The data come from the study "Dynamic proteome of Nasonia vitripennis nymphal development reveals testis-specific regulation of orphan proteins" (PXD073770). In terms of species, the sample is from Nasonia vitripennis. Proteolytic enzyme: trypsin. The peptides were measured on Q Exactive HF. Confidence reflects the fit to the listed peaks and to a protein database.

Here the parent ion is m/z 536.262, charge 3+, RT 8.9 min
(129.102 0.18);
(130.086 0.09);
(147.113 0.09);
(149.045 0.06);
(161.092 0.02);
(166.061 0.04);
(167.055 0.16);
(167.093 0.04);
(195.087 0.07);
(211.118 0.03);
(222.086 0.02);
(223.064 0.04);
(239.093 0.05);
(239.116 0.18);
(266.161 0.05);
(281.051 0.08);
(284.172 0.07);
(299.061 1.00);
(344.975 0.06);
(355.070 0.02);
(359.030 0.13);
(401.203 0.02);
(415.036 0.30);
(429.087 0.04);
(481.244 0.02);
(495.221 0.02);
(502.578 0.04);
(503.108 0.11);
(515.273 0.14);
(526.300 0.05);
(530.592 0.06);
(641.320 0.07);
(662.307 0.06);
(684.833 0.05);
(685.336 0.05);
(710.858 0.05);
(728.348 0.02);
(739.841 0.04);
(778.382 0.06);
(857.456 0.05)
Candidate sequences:
1) THNKNYAHDLEHK [0.99]
Elemental formula: C69H103N23O22; Calculated monoisotopic mass: 1605.7648 Da; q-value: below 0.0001; From protein: Uncharacterized protein (100119862, A0A7M7GAV4); Organism: Nasonia vitripennis; Neutral mass: 1605.764 Da; Stretches of unproven order: N3-K4, N5-A7, L10-E11
Assignments: y1 = 147.113, y2 = 284.172, y4 = 526.300, y5 = 641.320, y6 = 778.382, y11 2+ = 684.833, y12 3+ = 502.578, b2 = 239.116, b4 = 481.244, b11 2+ = 662.307, y1-H2O = 129.102, y1-NH3 = 130.086, y2-H2O = 266.161, a2 = 211.118, parent-NH3 3+ = 530.592, int HDLE = 495.221, y11 2+ iso1 = 685.336